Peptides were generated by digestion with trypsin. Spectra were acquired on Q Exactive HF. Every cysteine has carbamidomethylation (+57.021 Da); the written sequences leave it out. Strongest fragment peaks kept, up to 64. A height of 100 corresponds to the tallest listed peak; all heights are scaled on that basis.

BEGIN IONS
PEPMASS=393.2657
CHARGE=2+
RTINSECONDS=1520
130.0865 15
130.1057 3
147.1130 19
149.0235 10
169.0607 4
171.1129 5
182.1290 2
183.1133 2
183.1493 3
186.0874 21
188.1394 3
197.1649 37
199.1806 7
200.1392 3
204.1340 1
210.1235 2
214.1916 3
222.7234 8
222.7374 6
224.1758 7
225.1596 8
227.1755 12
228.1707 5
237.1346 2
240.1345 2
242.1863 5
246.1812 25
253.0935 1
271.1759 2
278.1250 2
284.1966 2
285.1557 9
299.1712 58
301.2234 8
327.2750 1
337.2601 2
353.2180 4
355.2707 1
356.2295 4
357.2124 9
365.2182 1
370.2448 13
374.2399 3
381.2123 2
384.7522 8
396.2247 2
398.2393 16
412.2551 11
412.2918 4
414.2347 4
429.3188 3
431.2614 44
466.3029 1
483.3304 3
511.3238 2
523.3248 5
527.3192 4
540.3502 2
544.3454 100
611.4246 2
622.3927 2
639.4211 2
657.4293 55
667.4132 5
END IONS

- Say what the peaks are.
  {"y_1+ +K": 147.1130, "y_2+ +V": 246.1812, "y_3+ +Q": 374.2399, "y_4+ +G": 431.2614, "y_5+ +L": 544.3454, "y_6+ +I": 657.4293, "b_2+ +KI": 242.1863, "b_3+ +L": 355.2707, "b_4+ +G": 412.2918, "b_5+ +Q": 540.3502, "b_6+ +V": 639.4211, "y_1-NH3+": 130.0865, "y_2-H2O+": 228.1707, "y_3-H2O+": 356.2295, "y_3-NH3+": 357.2124, "y_4-NH3+": 414.2347, "y_5-NH3+": 527.3192, "b_2-H2O+": 224.1758, "b_2-NH3+": 225.1596, "b_3-H2O+": 337.2601, "b_5-NH3+": 523.3248, "b_6-NH3+": 622.3927, "a_2+": 214.1916, "a_3+": 327.2750, "a_6+": 611.4246, "p-NH3++": 384.7522, "internal LG": 171.1129, "internal GQ": 186.0874, "internal IL-CO": 199.1806, "internal IL": 227.1755, "internal ILG": 284.1966, "internal GQV": 285.1557, "internal LGQ": 299.1712, "internal LGQV": 398.2393, "internal ILGQ": 412.2551}

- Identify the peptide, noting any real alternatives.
  KILGQVK (prob. 0.99)

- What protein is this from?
  Elongation factor 1-gamma (KK1_017791, A0A151T893), residues 166 to 172.

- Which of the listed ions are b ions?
  b2, b3, b4, b5 and b6.